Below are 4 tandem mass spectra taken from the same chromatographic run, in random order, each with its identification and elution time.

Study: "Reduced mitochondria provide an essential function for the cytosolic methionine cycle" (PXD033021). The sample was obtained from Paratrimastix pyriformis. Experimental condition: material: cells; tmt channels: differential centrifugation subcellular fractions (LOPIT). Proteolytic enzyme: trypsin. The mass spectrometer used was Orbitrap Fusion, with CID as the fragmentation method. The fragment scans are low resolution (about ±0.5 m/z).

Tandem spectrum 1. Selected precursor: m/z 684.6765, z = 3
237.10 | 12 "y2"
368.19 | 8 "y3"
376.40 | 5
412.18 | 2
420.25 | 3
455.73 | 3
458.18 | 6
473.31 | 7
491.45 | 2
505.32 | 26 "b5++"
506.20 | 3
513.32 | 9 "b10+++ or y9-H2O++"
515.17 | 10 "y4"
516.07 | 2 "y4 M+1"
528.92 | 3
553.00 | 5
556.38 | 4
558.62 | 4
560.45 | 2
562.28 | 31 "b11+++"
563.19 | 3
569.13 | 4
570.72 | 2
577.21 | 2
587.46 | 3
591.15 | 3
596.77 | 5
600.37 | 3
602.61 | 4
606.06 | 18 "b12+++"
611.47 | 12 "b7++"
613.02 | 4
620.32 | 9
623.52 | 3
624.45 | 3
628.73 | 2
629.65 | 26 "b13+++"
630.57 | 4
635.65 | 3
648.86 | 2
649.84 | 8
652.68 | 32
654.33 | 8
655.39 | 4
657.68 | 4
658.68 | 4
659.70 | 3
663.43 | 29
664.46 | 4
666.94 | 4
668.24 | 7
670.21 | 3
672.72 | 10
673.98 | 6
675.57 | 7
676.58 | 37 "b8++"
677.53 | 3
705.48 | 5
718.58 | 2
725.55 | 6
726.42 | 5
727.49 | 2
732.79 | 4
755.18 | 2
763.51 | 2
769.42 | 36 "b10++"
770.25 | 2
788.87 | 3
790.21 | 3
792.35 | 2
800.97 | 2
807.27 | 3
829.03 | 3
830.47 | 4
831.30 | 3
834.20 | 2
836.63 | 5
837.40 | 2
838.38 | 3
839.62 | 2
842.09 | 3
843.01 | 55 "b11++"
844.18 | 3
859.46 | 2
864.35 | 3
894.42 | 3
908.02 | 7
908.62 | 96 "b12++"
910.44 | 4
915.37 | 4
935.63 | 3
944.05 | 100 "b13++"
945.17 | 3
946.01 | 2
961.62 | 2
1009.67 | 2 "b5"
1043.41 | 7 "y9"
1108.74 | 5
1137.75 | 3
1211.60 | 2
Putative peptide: [TMT6plex]-HK[TMT6plex]DAVPDMGQFMAM[Oxidation]
Reliability: 95%
RT: 94.9 min

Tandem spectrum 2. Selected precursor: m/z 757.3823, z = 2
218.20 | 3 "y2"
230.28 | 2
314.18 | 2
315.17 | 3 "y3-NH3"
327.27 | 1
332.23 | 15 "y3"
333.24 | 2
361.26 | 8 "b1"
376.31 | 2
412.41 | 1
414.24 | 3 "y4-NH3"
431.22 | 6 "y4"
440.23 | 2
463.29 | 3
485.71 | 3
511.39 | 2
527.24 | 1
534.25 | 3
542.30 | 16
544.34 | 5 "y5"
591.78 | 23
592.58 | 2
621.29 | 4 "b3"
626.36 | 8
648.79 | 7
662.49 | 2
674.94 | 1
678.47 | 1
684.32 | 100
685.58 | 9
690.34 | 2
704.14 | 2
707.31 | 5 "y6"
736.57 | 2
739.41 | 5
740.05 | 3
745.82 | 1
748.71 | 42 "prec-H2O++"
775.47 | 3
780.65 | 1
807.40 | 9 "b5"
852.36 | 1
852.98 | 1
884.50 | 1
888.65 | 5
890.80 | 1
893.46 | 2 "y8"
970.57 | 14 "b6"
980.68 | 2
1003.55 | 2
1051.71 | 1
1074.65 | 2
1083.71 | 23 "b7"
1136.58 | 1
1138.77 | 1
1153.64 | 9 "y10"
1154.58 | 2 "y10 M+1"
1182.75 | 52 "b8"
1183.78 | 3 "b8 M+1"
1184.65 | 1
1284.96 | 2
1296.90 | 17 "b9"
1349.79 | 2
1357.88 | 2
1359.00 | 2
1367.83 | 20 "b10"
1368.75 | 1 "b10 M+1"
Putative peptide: [TMT6plex]-MPYGEYLVNAQ
Reliability: 99%
RT: 125.3 min

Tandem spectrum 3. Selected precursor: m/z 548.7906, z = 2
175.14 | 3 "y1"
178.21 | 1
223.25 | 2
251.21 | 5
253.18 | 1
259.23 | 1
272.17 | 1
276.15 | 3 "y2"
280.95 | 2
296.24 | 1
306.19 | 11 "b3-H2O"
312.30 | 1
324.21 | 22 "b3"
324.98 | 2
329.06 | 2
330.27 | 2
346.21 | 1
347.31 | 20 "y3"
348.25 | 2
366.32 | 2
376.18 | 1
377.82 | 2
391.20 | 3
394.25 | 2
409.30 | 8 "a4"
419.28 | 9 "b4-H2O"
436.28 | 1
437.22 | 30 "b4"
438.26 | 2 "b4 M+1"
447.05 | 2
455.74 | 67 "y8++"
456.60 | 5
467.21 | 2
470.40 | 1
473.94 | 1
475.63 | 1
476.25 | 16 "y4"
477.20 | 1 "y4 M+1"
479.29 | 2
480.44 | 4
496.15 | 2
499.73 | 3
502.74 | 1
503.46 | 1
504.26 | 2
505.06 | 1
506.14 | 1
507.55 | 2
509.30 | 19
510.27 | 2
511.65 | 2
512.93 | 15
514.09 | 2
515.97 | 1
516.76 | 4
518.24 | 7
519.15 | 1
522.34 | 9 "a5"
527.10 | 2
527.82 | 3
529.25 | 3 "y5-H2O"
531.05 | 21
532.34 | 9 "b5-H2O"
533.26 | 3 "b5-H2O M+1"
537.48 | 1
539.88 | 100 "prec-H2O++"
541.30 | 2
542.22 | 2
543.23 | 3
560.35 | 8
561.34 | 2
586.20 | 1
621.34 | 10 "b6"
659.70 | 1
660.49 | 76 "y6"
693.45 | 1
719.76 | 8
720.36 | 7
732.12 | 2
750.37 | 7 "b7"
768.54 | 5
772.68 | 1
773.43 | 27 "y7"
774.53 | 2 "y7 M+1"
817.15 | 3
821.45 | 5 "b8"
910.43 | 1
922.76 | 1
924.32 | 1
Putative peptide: ADHLLAEATR
Reliability: 99%
RT: 39.2 min

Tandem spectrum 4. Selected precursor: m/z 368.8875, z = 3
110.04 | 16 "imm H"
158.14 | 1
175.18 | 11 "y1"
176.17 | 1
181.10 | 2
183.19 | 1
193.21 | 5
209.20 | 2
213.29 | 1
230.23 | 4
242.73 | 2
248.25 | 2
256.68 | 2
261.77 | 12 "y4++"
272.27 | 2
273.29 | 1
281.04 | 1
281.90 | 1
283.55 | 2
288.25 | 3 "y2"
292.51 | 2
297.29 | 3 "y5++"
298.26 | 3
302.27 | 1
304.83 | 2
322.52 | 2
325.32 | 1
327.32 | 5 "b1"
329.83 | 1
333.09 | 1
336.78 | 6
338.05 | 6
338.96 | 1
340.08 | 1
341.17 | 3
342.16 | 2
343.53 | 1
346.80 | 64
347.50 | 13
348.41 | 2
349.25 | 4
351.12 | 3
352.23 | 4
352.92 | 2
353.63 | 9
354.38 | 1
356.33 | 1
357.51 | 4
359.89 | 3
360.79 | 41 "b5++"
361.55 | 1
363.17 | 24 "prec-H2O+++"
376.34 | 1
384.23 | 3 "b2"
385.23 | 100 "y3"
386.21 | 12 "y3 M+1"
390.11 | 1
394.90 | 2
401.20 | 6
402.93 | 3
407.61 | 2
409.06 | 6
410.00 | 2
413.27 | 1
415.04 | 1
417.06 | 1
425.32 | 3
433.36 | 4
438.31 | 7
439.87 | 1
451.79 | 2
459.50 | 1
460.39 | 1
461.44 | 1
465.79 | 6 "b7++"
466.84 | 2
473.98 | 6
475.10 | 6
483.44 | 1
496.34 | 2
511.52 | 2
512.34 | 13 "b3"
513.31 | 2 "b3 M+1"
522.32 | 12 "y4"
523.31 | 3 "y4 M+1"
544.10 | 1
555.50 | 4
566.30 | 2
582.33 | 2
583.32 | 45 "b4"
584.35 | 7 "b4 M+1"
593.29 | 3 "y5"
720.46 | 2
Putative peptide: [TMT6plex]-PGQAHPLR
Reliability: 99%
RT: 33.1 min